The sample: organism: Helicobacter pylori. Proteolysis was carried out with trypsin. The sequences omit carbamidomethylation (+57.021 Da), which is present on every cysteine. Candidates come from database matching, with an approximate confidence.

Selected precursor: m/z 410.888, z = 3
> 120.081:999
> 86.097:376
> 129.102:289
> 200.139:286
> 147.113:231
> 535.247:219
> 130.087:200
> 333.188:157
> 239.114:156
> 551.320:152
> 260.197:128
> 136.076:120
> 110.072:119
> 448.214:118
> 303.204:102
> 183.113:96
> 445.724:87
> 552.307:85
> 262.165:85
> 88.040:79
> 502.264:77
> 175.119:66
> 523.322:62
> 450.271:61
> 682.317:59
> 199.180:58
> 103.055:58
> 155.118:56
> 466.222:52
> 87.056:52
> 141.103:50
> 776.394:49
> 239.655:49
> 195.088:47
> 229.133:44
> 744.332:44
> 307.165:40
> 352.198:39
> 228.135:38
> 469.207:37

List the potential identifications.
{"NLLNSHYEIK": "99%"}

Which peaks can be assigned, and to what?
* 147.11 = y1
* 260.20 = y2
* 552.31 = y4
* 776.39 = y6
* 445.72 = y7++
* 502.26 = y8++
* 228.14 = b2
* 129.10 = y1-H2O
* 130.09 = y1-NH3
* 87.06 = a1
* 200.14 = a2
* 86.10 = imm(L/I)
* 110.07 = imm(H)
* 136.08 = imm(Y)

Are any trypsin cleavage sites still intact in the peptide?
Missed cleavages: none.

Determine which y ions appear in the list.
y1, y2, y4, y6, y7 and y8.